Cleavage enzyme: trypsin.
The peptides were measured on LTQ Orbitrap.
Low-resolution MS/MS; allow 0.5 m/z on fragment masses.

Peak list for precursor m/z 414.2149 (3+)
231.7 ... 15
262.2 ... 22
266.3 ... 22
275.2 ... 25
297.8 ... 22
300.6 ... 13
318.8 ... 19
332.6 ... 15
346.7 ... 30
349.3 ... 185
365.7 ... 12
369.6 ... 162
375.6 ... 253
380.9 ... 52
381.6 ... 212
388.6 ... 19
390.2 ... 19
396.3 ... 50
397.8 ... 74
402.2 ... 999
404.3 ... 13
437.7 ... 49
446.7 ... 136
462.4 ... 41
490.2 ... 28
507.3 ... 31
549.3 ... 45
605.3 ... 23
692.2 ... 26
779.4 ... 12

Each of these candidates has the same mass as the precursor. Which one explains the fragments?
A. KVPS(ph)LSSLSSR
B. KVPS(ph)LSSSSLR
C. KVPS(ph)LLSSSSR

A
Series b and y, matched ions: 16 for A, 12 for B and 8 for C.

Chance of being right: 98%
Marked peaks: y2 = 262.2; y5-18^2+ = 266.3; y5^2+ = 275.2; b6-98^2+ = 297.8; b6^2+ = 346.7; y3 = 349.3; y7^2+ = 375.6; b8-98^2+ = 397.8; b8^2+ = 446.7; y4 = 462.4; b9^2+ = 490.2; y5 = 549.3; b5 = 605.3; b6 = 692.2; b7 = 779.4